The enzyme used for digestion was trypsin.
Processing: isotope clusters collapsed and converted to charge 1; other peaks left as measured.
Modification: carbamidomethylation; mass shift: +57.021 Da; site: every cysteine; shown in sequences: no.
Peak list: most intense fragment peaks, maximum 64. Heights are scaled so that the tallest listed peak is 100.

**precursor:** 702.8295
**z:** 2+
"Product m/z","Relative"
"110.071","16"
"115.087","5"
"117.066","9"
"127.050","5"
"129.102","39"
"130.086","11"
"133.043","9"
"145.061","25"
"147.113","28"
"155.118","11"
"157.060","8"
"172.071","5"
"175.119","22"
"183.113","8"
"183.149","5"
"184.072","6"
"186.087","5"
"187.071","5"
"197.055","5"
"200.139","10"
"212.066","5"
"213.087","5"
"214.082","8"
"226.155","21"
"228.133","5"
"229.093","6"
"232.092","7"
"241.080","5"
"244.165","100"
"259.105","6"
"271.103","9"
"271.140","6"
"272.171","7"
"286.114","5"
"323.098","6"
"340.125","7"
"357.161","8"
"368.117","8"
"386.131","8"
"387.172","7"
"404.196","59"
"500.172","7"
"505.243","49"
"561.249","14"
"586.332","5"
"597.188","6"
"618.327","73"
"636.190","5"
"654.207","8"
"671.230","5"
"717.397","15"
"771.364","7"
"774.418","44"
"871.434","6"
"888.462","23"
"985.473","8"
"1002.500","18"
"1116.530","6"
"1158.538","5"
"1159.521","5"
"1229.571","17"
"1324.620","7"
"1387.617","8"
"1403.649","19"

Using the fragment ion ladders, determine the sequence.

The neutral mass of the precursor (m/z 702.8295, 2+) is 1403.644 Da.

y fragments, read from the C-terminus, starting with one water and one proton (19.018):
y1 147.113: +128.095 = K
y2 244.165: +97.052 = P
y3 404.196: +160.031 = C(+57.02)
y4 505.243: +101.047 = T
y5 618.327: +113.084 = L/I
y6 717.397: +99.070 = V
y7 774.418: +57.021 = G
y8 888.462: +114.044 = N
y9 1002.500: +114.038 = N
MH+ exceeds the last y ion by 402.15, corresponding to a gap, left open

Take a proton (1.007) as the start and read the b series from the N-terminus:
b2 145.061: +144.054 = possibly G + S
b3 232.092: +87.031 = S

Joining the ladders at b 232.092 and y 1002.500: 171.07 = possibly G + N

From these steps alone: {144.054}S{171.07}NNGVLTCPK. L = Leu or Ile.

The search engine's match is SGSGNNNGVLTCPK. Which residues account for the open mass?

The gap of 144.054 is SG, calculated 144.053.
The gap of 171.07 is GN, calculated 171.064.
Whole peptide: calculated 1403.646 Da, measured 1403.644.

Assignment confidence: near certain, 99%
Peak identities: 117.07 is a_2, 127.05 is b_2-H2O, 129.10 is y_1-H2O, 130.09 is y_1-NH3, 133.04 is imm C(cam), 145.06 is b_2, 147.11 is y_1, 172.07 is int GN, 214.08 is b_3-H2O, 226.16 is y_2-H2O, 229.09 is int NN, 232.09 is b_3, 244.17 is y_2, 259.11 is int SGN, 271.10 is b_4-H2O, 271.14 is int NGV, 286.11 is int GNN, 386.13 is b_5-NH3, 387.17 is y_3-NH3, 404.20 is y_3, 500.17 is b_6-NH3, 505.24 is y_4, 618.33 is y_5, 717.40 is y_6, 774.42 is y_7, 871.43 is y_8-NH3, 888.46 is y_8, 985.47 is y_9-NH3, 1002.50 is y_9